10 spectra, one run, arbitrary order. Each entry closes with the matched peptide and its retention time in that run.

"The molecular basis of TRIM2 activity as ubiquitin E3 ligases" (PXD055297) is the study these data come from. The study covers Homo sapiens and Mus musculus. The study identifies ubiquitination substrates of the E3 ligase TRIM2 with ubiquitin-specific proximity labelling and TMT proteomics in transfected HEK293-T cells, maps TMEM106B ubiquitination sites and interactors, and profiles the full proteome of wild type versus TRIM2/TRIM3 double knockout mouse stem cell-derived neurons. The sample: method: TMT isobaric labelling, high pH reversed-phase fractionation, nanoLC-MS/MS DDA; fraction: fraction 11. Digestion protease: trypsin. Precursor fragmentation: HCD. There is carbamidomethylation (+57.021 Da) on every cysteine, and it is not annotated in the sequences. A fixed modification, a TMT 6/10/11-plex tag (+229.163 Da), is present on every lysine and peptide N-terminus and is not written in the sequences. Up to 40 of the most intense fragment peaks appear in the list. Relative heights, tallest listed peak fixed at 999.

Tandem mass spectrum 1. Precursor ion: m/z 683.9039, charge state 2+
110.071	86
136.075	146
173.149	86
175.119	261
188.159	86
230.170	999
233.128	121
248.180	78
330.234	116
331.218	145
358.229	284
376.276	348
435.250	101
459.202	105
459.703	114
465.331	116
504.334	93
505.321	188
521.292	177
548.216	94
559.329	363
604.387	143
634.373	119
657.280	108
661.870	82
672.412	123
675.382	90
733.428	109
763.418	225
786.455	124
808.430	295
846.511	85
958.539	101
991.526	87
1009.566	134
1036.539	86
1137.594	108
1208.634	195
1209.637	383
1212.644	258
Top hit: QYLEVEK
Probability correct: 0.99
Assignments:
230.170 → whole tag
376.276 → y1
358.229 → b1
763.418 → b4
505.321 → y2
521.292 → b2
136.075 → immonium Y
604.387 → y3
1009.566 → y6
634.373 → b3
330.234 → a1
733.428 → y4
675.382 → p-NH3^2
991.526 → b6
846.511 → y5
Recorded at 50.5 min

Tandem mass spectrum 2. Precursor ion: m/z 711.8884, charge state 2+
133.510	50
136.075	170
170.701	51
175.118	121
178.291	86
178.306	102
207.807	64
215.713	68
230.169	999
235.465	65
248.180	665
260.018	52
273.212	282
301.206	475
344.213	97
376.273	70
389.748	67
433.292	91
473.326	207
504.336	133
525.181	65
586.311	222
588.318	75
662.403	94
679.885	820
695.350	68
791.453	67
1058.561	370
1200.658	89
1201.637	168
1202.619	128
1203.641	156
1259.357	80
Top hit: APSM[Oxidation]EGTAGK
Probability correct: 0.99
Assignments:
230.169 → whole tag
679.885 → p-CH4SO^2
301.206 → b1
1058.561 → y9-CH4SO
273.212 → a1
504.336 → y3
662.403 → y5
433.292 → y2
376.273 → y1
791.453 → y6
Recorded at 20.8 min

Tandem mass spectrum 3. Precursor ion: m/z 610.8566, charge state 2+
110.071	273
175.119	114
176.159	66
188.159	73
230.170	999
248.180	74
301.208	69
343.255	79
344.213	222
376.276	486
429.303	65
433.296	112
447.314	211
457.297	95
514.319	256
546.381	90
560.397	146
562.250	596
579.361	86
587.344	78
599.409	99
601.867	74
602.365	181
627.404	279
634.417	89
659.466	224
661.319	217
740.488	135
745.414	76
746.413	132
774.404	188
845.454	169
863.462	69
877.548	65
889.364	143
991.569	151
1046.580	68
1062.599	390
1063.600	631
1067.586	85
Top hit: GCDVLAK
Probability correct: 0.98
Assignments:
230.170 → whole tag
562.250 → b3
376.276 → y1
659.466 → y4
661.319 → b4
447.314 → y2
774.404 → b5
560.397 → y3
746.413 → a5
429.303 → y2-H2O
Recorded at 39.9 min

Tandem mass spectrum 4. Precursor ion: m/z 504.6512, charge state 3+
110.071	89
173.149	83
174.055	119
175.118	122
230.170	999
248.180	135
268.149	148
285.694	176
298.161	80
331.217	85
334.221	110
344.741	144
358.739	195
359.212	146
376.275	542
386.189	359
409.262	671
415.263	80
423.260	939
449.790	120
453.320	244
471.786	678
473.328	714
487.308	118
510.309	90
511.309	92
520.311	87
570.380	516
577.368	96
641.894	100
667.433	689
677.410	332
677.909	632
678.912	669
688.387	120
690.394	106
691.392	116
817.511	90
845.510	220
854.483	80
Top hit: EKEPPPK
Probability correct: 0.99
Assignments:
230.170 → whole tag
423.260 → b3^2
473.328 → y2
667.433 → y4
471.786 → b4^2
376.275 → y1
570.380 → y3
845.510 → b3
358.739 → b2^2
285.694 → y3^2
359.212 → b1
487.308 → internal KE
334.221 → y4^2
577.368 → y6^2
511.309 → b5-H2O^2
817.511 → a3
520.311 → b5^2
331.217 → a1
Recorded at 22.6 min

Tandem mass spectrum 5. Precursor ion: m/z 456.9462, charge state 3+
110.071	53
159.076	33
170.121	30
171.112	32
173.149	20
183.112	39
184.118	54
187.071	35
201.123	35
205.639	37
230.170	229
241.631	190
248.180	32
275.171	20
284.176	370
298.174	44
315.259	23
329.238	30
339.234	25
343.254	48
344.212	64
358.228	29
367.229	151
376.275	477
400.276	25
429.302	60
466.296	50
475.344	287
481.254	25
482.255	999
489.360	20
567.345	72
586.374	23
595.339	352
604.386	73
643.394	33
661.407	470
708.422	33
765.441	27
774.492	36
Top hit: HDIIGEVK
Probability correct: 0.99
Assignments:
482.255 → b2
376.275 → y1
661.407 → y4
595.339 → b3
475.344 → y2
230.170 → whole tag
241.631 → b2^2
367.229 → b1
604.386 → y3
567.345 → a3
184.118 → b1^2
110.071 → immonium H
298.174 → b3^2
774.492 → y5
187.071 → internal GE
643.394 → y4-H2O
708.422 → b4
159.076 → internal GE-CO
171.112 → internal IG
765.441 → b5
339.234 → a1
586.374 → y3-H2O
Recorded at 43.3 min

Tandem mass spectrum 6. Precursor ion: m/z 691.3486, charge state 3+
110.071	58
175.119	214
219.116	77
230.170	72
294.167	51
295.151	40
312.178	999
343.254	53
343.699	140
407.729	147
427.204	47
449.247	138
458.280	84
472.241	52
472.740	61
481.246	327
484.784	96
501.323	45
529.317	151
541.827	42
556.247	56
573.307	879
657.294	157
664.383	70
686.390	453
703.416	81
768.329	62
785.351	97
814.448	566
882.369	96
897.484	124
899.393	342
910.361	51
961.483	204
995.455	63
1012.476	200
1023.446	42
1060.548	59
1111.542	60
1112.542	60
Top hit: IDDLQM[Oxidation]VLNQTEDHR
Probability correct: 0.99
Assignments:
312.178 → y2
573.307 → b3
814.448 → b5
686.390 → b4
899.393 → y7
175.119 → y1
961.483 → b6
1012.476 → y8
657.294 → y5
897.484 → b6-CH4SO
785.351 → y6
882.369 → y7-NH3
458.280 → b2
230.170 → whole tag
995.455 → y8-NH3
768.329 → y6-NH3
1112.542 → y9 iso1
1111.542 → y9
1060.548 → b7
110.071 → immonium H
556.247 → y4
343.254 → b1
294.167 → y2-H2O
427.204 → y3
295.151 → y2-NH3
Recorded at 73.4 min

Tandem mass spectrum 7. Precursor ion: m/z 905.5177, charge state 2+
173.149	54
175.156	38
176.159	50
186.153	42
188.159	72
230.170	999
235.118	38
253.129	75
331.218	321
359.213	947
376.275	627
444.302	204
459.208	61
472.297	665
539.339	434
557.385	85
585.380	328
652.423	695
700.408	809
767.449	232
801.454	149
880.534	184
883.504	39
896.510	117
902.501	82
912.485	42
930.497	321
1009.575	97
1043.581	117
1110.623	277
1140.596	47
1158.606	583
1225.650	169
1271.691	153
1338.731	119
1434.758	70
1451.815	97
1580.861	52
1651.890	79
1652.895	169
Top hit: ELLDTELDLYK
Probability correct: 0.99
Assignments:
230.170 → whole tag
359.213 → b1
700.408 → b4
652.423 → y3
472.297 → b2
376.275 → y1
1158.606 → b8
539.339 → y2
585.380 → b3
331.218 → a1
930.497 → b6
1110.623 → y7
767.449 → y4
444.302 → a2
880.534 → y5
1225.650 → y8
1271.691 → b9
801.454 → b5
1338.731 → y9
896.510 → p-H2O^2
1043.581 → b7
1009.575 → y6
1451.815 → y10
557.385 → a3
902.501 → a6
1434.758 → b10
459.208 → internal LDTE
1140.596 → b8-H2O
912.485 → b6-H2O
Recorded at 85.5 min

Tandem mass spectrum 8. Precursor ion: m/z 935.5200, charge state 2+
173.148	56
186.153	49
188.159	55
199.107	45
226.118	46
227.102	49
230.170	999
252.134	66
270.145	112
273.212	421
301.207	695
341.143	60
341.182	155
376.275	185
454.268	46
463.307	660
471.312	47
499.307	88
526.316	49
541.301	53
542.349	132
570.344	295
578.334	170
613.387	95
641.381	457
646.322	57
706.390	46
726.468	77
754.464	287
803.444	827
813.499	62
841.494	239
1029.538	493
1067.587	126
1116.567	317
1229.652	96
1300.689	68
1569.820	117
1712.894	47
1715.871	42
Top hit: APTAALSPEPQDSK
Probability correct: 0.99
Assignments:
230.170 → whole tag
803.444 → y5
301.207 → b1
463.307 → y2
1029.538 → y7
641.381 → b5
273.212 → a1
1116.567 → y8
570.344 → b4
754.464 → b6
841.494 → b7
376.275 → y1
578.334 → y3
341.182 → internal PTAA
542.349 → a4
1067.587 → b9
1569.820 → y13
270.145 → internal PTA
1229.652 → y9
613.387 → a5
499.307 → b3
726.468 → a6
1300.689 → y10
252.134 → internal PTA-H2O
813.499 → a7
341.143 → internal PQD
227.102 → internal PE
471.312 → a3
706.390 → y4
226.118 → internal PQ
454.268 → internal PTAAL
199.107 → internal PT
Recorded at 43.8 min

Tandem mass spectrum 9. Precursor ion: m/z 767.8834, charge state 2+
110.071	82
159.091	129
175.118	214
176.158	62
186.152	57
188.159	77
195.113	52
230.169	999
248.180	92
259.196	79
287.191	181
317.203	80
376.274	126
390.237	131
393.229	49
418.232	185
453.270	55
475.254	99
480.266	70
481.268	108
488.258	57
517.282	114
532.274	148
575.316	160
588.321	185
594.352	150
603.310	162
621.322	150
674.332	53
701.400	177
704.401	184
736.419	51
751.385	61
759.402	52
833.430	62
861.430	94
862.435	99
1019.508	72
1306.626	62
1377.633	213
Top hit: GTEALCWAGGQR
Probability correct: 0.99
Assignments:
230.169 → whole tag
175.118 → y1
588.321 → b4
287.191 → b1
701.400 → b5
159.091 → immonium W
517.282 → b3
862.435 → b6 iso1
861.430 → b6
259.196 → a1
833.430 → a6
488.258 → y5
674.332 → y6
Recorded at 48.0 min

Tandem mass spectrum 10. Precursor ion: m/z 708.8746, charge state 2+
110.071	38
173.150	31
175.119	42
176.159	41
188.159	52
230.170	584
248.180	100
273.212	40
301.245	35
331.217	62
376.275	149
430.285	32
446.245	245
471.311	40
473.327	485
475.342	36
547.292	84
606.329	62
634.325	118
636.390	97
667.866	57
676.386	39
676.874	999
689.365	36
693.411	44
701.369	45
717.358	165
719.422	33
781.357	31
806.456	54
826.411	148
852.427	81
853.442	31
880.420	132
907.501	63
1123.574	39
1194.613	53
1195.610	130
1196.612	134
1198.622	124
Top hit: TDTSM[Oxidation]YPK
Probability correct: 0.99
Assignments:
676.874 → p-CH4SO^2
230.170 → whole tag
473.327 → y2
446.245 → b2
717.358 → b5-CH4SO
376.275 → y1
880.420 → b6-CH4SO
634.325 → b4
636.390 → y3
547.292 → b3
331.217 → b1
606.329 → a4
806.456 → y5-CH4SO
781.357 → b5
Recorded at 26.8 min